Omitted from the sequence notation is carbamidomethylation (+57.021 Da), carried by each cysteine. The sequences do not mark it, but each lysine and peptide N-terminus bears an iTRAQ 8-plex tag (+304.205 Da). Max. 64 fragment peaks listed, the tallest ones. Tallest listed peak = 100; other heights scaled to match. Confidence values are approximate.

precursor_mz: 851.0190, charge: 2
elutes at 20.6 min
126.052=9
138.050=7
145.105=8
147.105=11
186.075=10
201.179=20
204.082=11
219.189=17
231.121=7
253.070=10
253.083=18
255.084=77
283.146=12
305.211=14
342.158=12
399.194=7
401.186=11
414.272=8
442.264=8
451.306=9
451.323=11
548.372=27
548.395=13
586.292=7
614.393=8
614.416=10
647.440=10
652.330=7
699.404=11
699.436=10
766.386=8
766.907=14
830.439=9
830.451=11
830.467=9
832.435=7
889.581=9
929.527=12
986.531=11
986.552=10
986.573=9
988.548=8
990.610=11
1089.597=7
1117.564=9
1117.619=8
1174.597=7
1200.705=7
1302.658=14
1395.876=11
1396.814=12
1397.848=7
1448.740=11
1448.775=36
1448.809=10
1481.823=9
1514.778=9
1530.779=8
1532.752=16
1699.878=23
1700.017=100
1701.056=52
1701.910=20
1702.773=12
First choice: PVIVYNYPK
Estimated confidence: 80%
Could also be: other, probability 20%
Precursor neutral mass: 1700.023 Da
Marked peaks:
m/z 451.323: y1
m/z 548.372: y2
m/z 614.416: b3
m/z 988.548: y5
m/z 990.610: b6
m/z 1200.705: y7

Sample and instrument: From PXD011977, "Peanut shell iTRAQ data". Taxon: Arachis hypogaea. Sample details: run type: fraction series; material: shell; extract: high-pH reversed-phase peptide fraction; itraq channels: mixed treatment conditions. For digestion, trypsin was used. The instrument in this experiment was TripleTOF 5600.